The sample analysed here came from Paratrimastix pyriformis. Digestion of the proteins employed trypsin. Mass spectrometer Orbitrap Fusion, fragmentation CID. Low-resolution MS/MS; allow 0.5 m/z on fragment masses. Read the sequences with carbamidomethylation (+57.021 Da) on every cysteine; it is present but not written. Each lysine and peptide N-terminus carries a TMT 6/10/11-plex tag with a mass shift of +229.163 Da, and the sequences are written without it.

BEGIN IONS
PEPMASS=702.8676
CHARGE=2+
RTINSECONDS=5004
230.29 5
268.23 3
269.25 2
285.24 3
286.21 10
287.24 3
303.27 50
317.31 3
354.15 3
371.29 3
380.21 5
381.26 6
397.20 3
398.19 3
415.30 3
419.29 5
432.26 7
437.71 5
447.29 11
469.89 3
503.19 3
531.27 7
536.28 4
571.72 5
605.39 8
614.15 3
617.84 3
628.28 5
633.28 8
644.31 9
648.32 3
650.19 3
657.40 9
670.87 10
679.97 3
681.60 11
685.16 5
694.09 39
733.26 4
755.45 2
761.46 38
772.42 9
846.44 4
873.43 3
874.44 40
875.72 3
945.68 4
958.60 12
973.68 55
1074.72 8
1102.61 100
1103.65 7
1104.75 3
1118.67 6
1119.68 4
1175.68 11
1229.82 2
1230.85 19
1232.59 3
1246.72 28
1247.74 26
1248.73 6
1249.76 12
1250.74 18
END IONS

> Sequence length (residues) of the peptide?
Its length is 9 residues.

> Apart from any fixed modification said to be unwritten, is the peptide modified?
The answer is no.

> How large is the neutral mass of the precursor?
Subtract 1.00728 from the m/z and multiply the result by 2: 1403.721 Da.

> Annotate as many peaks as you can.
285.24	y2-H2O
286.21	y2-NH3
303.27	y2
415.30	y3-NH3
419.29	a2
432.26	y3
447.29	b2
531.27	y4
605.39	a3
633.28	b3
644.31	y5
694.09	prec-H2O^2
755.45	y6-NH3
761.46	b4
772.42	y6
874.44	b5
958.60	y7
973.68	b6
1102.61	b7
1103.65	b7 iso1
1118.67	y8
1119.68	y8 iso1
1230.85	b8

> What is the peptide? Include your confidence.
GCWQLVEQR 0.99

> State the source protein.
Uncharacterized protein (PAPYR_4674, A0ABQ8UJG4), residues 341 to 349.

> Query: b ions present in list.
b2, b3, b4, b5, b6, b7 and b8.

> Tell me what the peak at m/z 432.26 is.
The annotation at m/z 432.26 is y3, which stands for the last 3 residues (EQR), charge 1+.

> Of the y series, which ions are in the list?
y2, y3, y4, y5, y6, y7 and y8.